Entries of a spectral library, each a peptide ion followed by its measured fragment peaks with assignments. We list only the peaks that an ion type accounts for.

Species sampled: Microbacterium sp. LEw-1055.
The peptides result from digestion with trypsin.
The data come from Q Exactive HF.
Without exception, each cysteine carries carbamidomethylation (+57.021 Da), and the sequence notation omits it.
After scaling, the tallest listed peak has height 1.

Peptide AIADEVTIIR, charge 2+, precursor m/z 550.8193
m/z=86.097; y=0.735; ann=imm L/I | m/z=157.134; y=1.000; ann=a2 | m/z=159.076; y=0.022; ann=int. AD-CO | m/z=175.119; y=0.144; ann=y1 | m/z=185.129; y=0.293; ann=b2 |
m/z=187.071; y=0.067; ann=int. AD | m/z=271.176; y=0.026; ann=y2-NH3 | m/z=288.204; y=0.023; ann=y2 | m/z=401.285; y=0.028; ann=y3 | m/z=502.336; y=0.130; ann=y4 |
m/z=601.401; y=0.110; ann=y5 | m/z=730.447; y=0.106; ann=y6 | m/z=845.466; y=0.109; ann=y7 | m/z=916.507; y=0.276; ann=y8
Match confidence: 0.99